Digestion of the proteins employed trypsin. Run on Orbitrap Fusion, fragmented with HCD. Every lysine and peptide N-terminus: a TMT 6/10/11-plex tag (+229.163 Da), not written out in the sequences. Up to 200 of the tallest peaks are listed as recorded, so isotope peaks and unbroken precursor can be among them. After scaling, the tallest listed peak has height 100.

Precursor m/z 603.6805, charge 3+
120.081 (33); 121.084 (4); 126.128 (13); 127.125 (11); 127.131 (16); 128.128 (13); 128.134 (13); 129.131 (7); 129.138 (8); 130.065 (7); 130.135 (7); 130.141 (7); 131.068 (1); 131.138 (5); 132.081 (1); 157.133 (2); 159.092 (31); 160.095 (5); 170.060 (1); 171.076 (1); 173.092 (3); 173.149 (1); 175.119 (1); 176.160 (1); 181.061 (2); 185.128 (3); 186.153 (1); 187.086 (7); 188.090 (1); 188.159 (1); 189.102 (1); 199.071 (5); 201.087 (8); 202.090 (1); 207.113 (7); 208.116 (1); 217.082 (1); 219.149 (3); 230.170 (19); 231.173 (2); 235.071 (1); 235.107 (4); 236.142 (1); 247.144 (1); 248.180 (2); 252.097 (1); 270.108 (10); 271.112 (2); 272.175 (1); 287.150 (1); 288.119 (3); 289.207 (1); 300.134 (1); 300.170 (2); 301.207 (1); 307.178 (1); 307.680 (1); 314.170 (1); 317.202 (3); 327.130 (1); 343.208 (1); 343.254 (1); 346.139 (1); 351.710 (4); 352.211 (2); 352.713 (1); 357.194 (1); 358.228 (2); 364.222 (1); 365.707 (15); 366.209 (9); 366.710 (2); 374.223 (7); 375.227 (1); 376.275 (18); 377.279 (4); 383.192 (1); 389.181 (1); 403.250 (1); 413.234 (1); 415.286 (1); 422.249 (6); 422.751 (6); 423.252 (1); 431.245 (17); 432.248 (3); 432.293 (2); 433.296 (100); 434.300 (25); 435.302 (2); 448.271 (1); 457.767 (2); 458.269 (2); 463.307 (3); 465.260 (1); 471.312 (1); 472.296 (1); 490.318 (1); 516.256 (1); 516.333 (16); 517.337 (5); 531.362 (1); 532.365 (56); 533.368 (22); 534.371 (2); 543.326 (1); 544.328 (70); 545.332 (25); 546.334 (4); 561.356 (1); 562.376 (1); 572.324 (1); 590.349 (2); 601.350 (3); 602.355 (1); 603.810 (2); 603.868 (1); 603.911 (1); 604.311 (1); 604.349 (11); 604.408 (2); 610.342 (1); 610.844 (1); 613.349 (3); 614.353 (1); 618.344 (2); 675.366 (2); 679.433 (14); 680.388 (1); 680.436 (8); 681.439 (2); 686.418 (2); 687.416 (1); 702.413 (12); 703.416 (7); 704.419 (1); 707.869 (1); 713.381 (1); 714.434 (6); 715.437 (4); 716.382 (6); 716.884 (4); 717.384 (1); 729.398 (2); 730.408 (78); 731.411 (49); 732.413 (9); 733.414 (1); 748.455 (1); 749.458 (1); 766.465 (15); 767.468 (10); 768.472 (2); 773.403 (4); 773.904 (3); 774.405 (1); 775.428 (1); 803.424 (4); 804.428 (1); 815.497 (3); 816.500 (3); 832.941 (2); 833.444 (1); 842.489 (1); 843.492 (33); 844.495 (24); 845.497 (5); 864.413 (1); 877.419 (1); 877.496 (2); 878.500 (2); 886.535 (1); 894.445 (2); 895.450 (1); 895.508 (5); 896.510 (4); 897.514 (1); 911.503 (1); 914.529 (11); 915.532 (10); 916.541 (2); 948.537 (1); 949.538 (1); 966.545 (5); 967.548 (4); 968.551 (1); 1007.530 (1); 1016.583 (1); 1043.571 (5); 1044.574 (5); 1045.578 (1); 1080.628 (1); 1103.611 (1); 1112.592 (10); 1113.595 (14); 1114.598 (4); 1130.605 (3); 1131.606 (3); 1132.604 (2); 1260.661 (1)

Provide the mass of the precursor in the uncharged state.
Computed: 1808.020 Da. Method: (m/z − 1.00728) × 3.

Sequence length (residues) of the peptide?
Number of residues: 12.

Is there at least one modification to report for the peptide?
No, nothing to report.

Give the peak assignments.
120.081 imm F, 121.084 imm F 13C, 126.128 reporter, 127.125 reporter, 127.131 reporter, 128.128 reporter, 128.134 reporter, 129.131 reporter, 129.138 reporter, 130.135 reporter, 130.141 reporter, 131.138 reporter, 157.133 int IA-CO, 159.092 imm W, 160.095 imm W 13C, 173.092 int AE-CO, 185.128 int IA, 199.071 int ES-H2O, 201.087 int AE, 202.090 int AE 13C, 207.113 int SF-CO, 208.116 int SF-CO 13C, 217.082 int ES, 219.149 int FV-CO, 230.170 tag ion, 231.173 tag ion 13C, 235.107 int SF, 247.144 int FV, 270.108 int AES-H2O, 271.112 int AES-H2O 13C, 272.175 int LW-CO, 288.119 int AES, 289.207 a1, 300.170 int LW, 314.170 int IAE, 317.202 b1, 376.275 y1, 377.279 y1 13C, 403.250 a2, 413.234 b2-H2O, 415.286 y2-H2O, 431.245 b2, 432.248 b2 13C, 433.296 y2, 434.300 y2 13C, 435.302 y2 13C2, 516.333 a3, 517.337 a3 13C, 532.365 y3, 533.368 y3 13C, 534.371 y3 13C2, 544.328 b3, 545.332 b3 13C, 546.334 b3 13C2, 679.433 y4, 680.436 y4 13C, 681.439 y4 13C2, 702.413 a4, 703.416 a4 13C, 704.419 a4 13C2, 713.381 b4-NH3, 730.408 b4, 731.411 b4 13C, 732.413 b4 13C2, 733.414 b4 13C3, 748.455 y5-H2O, 749.458 y5-H2O 13C, 766.465 y5, 767.468 y5 13C, 768.472 y5 13C2, 815.497 a5, 843.492 b5, 844.495 b5 13C, 845.497 b5 13C2, 877.496 y6-H2O, 878.500 y6-H2O 13C, 886.535 a6, 895.508 y6, 896.510 y6 13C, 897.514 y6 13C2, 914.529 b6, 915.532 b6 13C, 916.541 b6 13C2, 948.537 y7-H2O, 949.538 y7-H2O 13C, 966.545 y7, 967.548 y7 13C, 968.551 y7 13C2, 1043.571 b7, 1044.574 b7 13C, 1045.578 b7 13C2, 1112.592 b8-H2O, 1130.605 b8, 1131.606 b8 13C, 1132.604 b8 13C2

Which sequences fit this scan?
SNLWIAESFVGK
Posterior probability: 0.99

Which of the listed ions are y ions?
y1, y2, y3, y4, y5, y6 and y7.